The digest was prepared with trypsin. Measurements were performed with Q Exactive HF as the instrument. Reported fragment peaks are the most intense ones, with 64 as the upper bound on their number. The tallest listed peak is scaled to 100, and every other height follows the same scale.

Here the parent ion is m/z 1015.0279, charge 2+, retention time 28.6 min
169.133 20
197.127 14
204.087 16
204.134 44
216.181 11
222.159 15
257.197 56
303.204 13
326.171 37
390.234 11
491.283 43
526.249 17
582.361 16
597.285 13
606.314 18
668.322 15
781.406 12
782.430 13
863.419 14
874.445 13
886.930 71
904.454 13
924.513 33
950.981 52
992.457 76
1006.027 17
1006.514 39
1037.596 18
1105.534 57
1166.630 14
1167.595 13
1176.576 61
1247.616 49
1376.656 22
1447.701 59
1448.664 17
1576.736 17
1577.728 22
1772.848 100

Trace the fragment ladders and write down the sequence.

The precursor is at m/z 1015.0279, its charge is 2+, and its neutral mass is 2028.041 Da.

y ladder from the C-terminus, baseline water + proton = 19.018:
y2 204.134: +185.116 = a gap (could be G + K, in either order)
y3 303.204: +99.070 = V
y4 390.234: +87.030 = S
y5 491.283: +101.049 = T
y6 606.314: +115.031 = D
y8 863.419: +257.105 = a gap (could be A + W, or E + Q, in either order)
y9 992.457: +129.038 = E
y10 1105.534: +113.077 = L/I
y11 1176.576: +71.042 = A
y12 1247.616: +71.040 = A
y13 1376.656: +129.040 = E
y14 1447.701: +71.045 = A
y15 1576.736: +129.035 = E
y17 1772.848: +196.112 = a gap (could be P + V, in either order)
Last y ion to MH+: 256.20 = a gap consistent with K + K

With a proton (1.007) as the starting point, the b ladder from the N-terminus reads:
b2 257.197: +256.190 = a gap consistent with K + K
b? 582.361: +325.164 = an unassigned stretch
b? 782.430: +200.069 = a gap (could be A + E, in either order)
b? 924.513: +142.083 = a gap consistent with A + A
b? 1037.596: +113.083 = L/I
b? 1166.630: +129.034 = E

These steps get as far as {256.190}{196.112}EAEAALE{257.105}DTSV{185.116}, leaving the gaps open. L is written for L/I.

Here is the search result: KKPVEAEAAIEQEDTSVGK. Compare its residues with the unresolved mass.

256.190 = KK (calculated 256.190)
196.112 = PV (calculated 196.121)
257.105 = QE (calculated 257.101)
185.116 = GK (calculated 185.116)
Whole peptide: calculated 2028.038 Da, measured 2028.041.

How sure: high
Peak labels: 1772.85 (y17), 992.46 (y9), 886.93 (y17^2), 1176.58 (y11), 1447.70 (y14), 1105.53 (y10), 257.20 (b2), 950.98 (y18^2), 1247.62 (y12), 204.13 (y2), 491.28 (y5), 1006.51 (precursor-NH3^2), 326.17 (int(PVE)), 924.51 (b9), 1376.66 (y13), 1577.73 (y15 isotope), 169.13 (int(PV-CO)), 1037.60 (b10), 606.31 (y6), 1576.74 (y15), 1006.03 (precursor-H2O^2), 526.25 (int(PVEAE)), 582.36 (b5), 863.42 (y8), 197.13 (int(PV)), 1166.63 (b11), 904.45 (b17-H2O^2), 597.29 (int(PVEAEA)), 303.20 (y3), 782.43 (b7), 390.23 (y4)